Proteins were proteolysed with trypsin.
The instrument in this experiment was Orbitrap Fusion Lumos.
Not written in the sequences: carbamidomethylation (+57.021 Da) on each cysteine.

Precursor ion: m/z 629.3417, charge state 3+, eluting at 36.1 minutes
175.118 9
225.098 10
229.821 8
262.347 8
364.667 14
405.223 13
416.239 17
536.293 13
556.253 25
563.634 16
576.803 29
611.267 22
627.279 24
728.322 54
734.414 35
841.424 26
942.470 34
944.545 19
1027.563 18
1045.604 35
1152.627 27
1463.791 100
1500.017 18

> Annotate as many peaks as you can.
175.118 → y1
225.098 → internal SH
364.667 → y6^2+
405.223 → b4-H2O
416.239 → b8^2+
556.253 → y4
576.803 → y10^2+
627.279 → y5
728.322 → y6
734.414 → b7
841.424 → y7
942.470 → y8
944.545 → b9
1045.604 → b10
1463.791 → y13

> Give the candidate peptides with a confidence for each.
VVSHPTLPITITAHEDR (high)

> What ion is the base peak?
You are looking at y13 at m/z 1463.791, which corresponds to the last 13 residues (PTLPITITAHEDR), charge 1+.

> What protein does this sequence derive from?
Connector of kinase to AP-1, isoform E (Cka, D3DML3), residues 639 to 655.